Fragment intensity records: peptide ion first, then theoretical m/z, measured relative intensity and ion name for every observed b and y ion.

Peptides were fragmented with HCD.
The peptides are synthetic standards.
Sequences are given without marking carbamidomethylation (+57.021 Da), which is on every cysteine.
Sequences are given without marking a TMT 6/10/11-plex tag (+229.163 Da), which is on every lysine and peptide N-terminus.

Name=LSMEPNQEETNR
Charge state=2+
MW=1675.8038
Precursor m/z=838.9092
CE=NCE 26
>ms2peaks
343.25(50) <b1>
690.37(100) <b4>
987.45(100) <y8>
1158.57(25) <b8>
1334.56(75) <y11>

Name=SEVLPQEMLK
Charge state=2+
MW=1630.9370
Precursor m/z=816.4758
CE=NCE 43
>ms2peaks
317.20(19) <b1>
376.28(31) <y1>
446.24(100) <b2>
489.36(11) <y2>
544.32(7) <y7++>
545.31(57) <b3>
620.40(10) <y3>
658.40(26) <b4>
749.44(6) <y4>
877.50(3) <y5>
883.51(2) <b6>
974.55(15) <y6>
1012.55(3) <b7>
1087.64(1) <y7>

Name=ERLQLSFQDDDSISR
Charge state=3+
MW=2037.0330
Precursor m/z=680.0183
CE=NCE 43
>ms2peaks
175.12(69) <y1>
258.16(29) <b2++>
262.15(22) <y2>
314.70(6) <b3++>
359.21(14) <b1>
375.24(10) <y3>
378.73(25) <b4++>
435.27(7) <b5++>
462.27(100) <y4>
478.79(26) <b6++>
515.31(7) <b2>
552.32(12) <b7++>
577.29(40) <y5>
616.35(12) <b8++>
628.40(17) <b3>
673.87(18) <b9++>
692.32(24) <y6>
731.38(14) <b10++>
756.46(7) <b4>
788.89(19) <b11++>
807.35(14) <y7>
832.41(4) <b12++>
840.42(1) <y14++>
869.54(3) <b5>
932.47(1) <b14++>
935.41(6) <y8>
956.57(4) <b6>
1082.47(5) <y9>
1103.64(2) <b7>
1169.51(6) <y10>
1282.59(2) <y11>

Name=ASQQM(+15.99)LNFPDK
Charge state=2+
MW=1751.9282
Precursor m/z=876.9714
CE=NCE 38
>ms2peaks
301.21(26) <b1>
376.28(100) <y1>
388.24(20) <b2>
491.30(5) <y2>
516.30(27) <b3>
588.36(84) <y3>
644.36(35) <b4>
735.42(27) <y4>
791.39(6) <b5>
849.47(15) <y5>
904.48(3) <b6>
962.55(9) <y6>
1018.52(5) <b7>
1165.59(2) <b8>

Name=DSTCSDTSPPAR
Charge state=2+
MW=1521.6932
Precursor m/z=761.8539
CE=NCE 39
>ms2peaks
175.12(54) <y1>
343.21(7) <y3>
345.20(76) <b1>
432.23(11) <b2>
440.26(61) <y4>
527.29(15) <y5>
533.28(11) <b3>
628.34(100) <y6>
693.31(18) <b4>
895.37(76) <b6>
996.41(21) <b7>
1083.45(29) <b8>
1178.51(50) <y11>

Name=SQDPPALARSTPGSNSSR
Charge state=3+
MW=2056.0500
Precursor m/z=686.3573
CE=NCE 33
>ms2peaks
175.12(1) <y1>
560.29(49) <b3>
583.33(1) <b9++>
677.37(1) <b11++>
704.33(3) <y7>
749.39(100) <y15++>
892.41(1) <y9>